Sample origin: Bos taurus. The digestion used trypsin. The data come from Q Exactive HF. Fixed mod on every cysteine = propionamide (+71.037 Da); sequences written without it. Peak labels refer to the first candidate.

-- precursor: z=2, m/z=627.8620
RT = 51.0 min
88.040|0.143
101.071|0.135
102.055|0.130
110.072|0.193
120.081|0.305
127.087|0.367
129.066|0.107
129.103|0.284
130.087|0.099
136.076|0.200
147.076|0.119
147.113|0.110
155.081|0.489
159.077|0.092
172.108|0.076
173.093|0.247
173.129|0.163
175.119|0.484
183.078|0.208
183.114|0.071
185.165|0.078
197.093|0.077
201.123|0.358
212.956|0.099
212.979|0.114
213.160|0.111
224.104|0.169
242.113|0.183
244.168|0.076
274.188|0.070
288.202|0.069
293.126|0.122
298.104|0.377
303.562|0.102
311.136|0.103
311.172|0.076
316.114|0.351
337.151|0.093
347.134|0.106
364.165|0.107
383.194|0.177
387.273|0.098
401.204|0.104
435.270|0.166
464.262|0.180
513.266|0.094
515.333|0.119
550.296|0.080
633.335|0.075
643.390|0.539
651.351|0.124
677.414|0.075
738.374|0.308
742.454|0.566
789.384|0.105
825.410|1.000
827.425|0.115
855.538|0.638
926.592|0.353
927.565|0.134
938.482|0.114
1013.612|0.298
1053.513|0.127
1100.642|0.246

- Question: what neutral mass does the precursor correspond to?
  1253.709 Da = 2 × (m/z − 1.00728).

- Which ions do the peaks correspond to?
  101.071 imm(Q)
127.087 a2+
155.081 b2+
175.119 y1+
224.104 b3-H2O+
242.113 b3+
274.188 y2+
311.136 b4-H2O+
387.273 y3+
513.266 b6+
515.333 y4+
643.390 y5+
742.454 y6+
855.538 y7+
1013.612 y9+
1100.642 y10+

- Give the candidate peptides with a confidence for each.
  GPSSALVQQLVR (99%)